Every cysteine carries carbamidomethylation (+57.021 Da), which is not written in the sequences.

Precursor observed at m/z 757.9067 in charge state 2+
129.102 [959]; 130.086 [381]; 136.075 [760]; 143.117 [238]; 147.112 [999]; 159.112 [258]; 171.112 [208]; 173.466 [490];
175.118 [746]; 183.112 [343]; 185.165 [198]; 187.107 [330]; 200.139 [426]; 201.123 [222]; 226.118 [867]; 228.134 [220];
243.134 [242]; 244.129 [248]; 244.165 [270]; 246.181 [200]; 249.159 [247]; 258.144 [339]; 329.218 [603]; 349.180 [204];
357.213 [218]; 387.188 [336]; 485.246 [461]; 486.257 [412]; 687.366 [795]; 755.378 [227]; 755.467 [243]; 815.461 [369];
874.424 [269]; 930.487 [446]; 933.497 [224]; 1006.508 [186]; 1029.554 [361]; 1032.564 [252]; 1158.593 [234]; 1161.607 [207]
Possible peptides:
1. VSGLEVDKPENTVK [0.99]
Monoisotopic mass: 1513.7988 Da
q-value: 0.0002
Neutral mass: 1513.799 Da
Peaks accounted for:
- y1-H2O, 129.102
- y1-NH3, 130.086
- GL-CO internal, 143.117
- y1, 147.112
- a2, 159.112
- GL internal, 171.112
- TV-H2O internal, 183.112
- b2, 187.107
- TV internal, 201.123
- b3-H2O, 226.118
- LE internal, 243.134
- b3, 244.129
- y2, 246.181
- SGL internal, 258.144
- y3-H2O, 329.218
- b4, 357.213
- SGLE internal, 387.188
- b5, 486.257
- y6, 687.366
- y7, 815.461
- y8, 930.487
- y9, 1029.554
- y10, 1158.593

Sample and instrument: Proteolytic enzyme: trypsin. Fragmentation was carried out by HCD, with Orbitrap Fusion as the instrument.